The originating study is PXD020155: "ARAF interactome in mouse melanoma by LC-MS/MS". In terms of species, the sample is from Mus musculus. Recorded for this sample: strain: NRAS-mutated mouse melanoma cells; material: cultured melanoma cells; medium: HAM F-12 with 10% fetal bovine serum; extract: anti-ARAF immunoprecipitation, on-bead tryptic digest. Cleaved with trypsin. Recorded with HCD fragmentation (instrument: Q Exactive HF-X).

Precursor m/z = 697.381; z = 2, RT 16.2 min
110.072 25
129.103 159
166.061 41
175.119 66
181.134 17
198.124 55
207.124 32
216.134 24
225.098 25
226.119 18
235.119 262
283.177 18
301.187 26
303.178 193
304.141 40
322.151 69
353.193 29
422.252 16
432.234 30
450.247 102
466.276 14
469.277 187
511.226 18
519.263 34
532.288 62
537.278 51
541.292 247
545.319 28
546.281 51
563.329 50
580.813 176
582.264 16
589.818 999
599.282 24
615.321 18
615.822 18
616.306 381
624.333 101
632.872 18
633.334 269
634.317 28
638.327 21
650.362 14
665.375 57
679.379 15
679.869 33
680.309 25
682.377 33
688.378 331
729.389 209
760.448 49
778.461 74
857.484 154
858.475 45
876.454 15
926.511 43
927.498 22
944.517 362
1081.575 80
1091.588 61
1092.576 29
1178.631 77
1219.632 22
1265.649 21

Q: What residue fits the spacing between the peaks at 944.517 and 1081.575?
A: The separation is 137.058, consistent with histidine (H) at residue mass 137.059.

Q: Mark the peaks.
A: y1 = 175.12, y2 = 303.18, y5 = 616.31, y6 = 729.39, y7 = 857.48, y8 = 944.52, y9 = 1081.58, y9++ = 541.29, y10 = 1178.63, y10++ = 589.82, y11++ = 633.33, b2 = 216.13, b4 = 450.25, b5 = 537.28, b6 = 665.38, b7 = 778.46, b10 = 1091.59, y5-NH3 = 599.28, y8-H2O = 926.51, y8-NH3 = 927.50, y9-H2O++ = 532.29, y10-H2O++ = 580.81, y11-H2O++ = 624.33, b2-H2O = 198.12, b4-H2O = 432.23, b5-H2O = 519.26, b7-H2O = 760.45, a4 = 422.25, precursor-H2O++ = 688.38, internal PH-CO = 207.12, internal HS = 225.10, internal PH = 235.12, internal SPH-H2O = 304.14, internal SPH = 322.15, internal HSK = 353.19, internal HSKL = 466.28, internal PHSKL = 563.33, immonium H = 110.07

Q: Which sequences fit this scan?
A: KSPHSKLPSEQR - 99%

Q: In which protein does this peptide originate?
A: Serine/threonine-protein kinase A-Raf (Araf, P04627), residues 266 to 277.